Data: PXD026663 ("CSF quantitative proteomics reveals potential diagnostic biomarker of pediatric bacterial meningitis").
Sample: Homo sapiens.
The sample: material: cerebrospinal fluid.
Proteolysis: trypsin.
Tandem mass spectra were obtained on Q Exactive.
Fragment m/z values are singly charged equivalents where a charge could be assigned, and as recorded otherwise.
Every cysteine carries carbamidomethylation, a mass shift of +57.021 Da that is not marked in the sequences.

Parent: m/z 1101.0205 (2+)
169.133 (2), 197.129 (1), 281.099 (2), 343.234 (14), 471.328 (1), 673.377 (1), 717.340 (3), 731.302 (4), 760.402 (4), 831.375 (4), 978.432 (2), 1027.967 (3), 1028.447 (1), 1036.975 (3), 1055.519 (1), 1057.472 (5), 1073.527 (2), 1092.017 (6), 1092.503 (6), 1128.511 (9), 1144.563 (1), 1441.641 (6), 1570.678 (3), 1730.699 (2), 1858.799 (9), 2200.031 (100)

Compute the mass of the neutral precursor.
2200.026 Da = 2 × (m/z − 1.00728).

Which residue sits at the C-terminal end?
K (lysine).

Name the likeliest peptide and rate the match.
NLREGTCPEAPTDECKPVK
Probability correct: 0.99

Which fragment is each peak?
169.133 is int. PV-CO, 197.129 is int. PV, 343.234 is y_3, 471.328 is y_4, 731.302 is int. PTDECK, 760.402 is y_6, 831.375 is b_7, 978.432 is b_17²⁺, 1027.967 is b_18²⁺, 1055.519 is y_9-H2O, 1057.472 is b_9, 1073.527 is y_9, 1092.017 is parent-H2O²⁺, 1092.503 is parent-NH3²⁺, 1128.511 is b_10, 1144.563 is y_10, 1441.641 is b_13, 1570.678 is b_14, 1730.699 is b_15, 1858.799 is b_16

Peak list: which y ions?
y3, y4, y6, y9 and y10.

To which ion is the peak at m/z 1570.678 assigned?
m/z 1570.678 is assigned as b_14, that is, the first 14 residues (NLREGTCPEAPTDE), charge 1+.